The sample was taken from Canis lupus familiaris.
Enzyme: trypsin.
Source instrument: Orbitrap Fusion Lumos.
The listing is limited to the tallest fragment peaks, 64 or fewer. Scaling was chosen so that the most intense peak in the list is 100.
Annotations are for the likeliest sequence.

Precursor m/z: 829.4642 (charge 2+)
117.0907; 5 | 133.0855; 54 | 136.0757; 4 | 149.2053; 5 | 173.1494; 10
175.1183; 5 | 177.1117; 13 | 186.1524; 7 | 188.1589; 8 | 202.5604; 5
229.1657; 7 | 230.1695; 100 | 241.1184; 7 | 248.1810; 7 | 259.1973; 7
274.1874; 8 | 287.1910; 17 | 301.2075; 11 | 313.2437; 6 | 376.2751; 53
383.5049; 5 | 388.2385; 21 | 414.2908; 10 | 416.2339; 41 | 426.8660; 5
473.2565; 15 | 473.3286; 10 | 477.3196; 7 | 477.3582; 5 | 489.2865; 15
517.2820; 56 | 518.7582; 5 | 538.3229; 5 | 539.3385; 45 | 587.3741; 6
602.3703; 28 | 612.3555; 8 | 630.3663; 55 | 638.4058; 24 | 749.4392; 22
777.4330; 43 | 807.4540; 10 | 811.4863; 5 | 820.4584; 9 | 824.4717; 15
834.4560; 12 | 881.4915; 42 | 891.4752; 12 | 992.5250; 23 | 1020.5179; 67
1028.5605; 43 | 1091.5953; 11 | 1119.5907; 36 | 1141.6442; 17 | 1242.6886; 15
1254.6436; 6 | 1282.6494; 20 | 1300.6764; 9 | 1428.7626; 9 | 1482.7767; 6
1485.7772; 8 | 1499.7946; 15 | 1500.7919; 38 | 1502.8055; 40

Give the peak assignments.
immonium Y: 136.0757
intact tag: 230.1695
a1: 259.1973
b1: 287.1910
y1: 376.2751
a2: 388.2385
b2: 416.2339
a3: 489.2865
b3: 517.2820
y2: 539.3385
a4: 602.3703
b4-H2O: 612.3555
b4: 630.3663
y3: 638.4058
y4-H2O: 749.4392
b5: 777.4330
precursor-H2O 2+: 820.4584
y5: 824.4717
b6: 834.4560
y6: 881.4915
b7: 891.4752
a8: 992.5250
b8: 1020.5179
y7: 1028.5605
a9: 1091.5953
b9: 1119.5907
y8: 1141.6442
y9: 1242.6886
b10: 1282.6494

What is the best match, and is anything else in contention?
1. (+229.16)-GETLFGGEVYK(+229.16) (prob. 0.99)

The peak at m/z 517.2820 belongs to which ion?
The peak at m/z 517.2820 is b3: the first 3 residues (GET), charge 1+.

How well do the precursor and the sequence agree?
Since the calculated m/z is 829.4637, the error works out to +0.6 ppm.